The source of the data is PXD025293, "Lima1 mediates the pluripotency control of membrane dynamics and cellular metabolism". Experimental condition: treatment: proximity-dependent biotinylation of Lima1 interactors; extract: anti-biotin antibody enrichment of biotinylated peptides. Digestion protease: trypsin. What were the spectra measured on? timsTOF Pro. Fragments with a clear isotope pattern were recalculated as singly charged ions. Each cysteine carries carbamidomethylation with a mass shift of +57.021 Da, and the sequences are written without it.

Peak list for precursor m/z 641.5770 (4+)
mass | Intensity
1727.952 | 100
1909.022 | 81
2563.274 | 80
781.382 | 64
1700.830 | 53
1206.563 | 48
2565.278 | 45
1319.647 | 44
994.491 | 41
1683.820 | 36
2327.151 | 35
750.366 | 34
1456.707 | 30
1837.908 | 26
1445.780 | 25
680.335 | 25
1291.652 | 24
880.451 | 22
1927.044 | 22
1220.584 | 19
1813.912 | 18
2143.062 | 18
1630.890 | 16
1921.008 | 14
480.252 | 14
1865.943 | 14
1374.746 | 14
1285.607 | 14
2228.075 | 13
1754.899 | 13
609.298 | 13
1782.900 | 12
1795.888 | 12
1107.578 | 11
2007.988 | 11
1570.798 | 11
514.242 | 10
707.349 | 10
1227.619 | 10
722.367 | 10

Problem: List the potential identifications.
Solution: HVVGYGHLGDGNLHLNVTAEAFSR
P(correct): 0.99
Other possibilities: -

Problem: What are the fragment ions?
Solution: {"480.252": "y4", "609.298": "y5", "680.335": "y6", "722.367": "a7", "750.366": "b7", "781.382": "y7", "880.451": "y8", "994.491": "y9", "1107.578": "y10", "1206.563": "b12", "1227.619": "y11-NH3", "1291.652": "a13", "1319.647": "b13", "1456.707": "b14", "1683.820": "b16", "1700.830": "y16", "1754.899": "a17", "1782.900": "b17", "1813.912": "y17", "1865.943": "b18-H2O", "2007.988": "y19", "2228.075": "y21", "2327.151": "y22", "2563.274": "p"}

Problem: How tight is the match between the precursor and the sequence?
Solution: m/z (calc) = 641.5755; error = +2.4 ppm.

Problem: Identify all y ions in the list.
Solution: y4, y5, y6, y7, y8, y9, y10, y16, y17, y19, y21 and y22.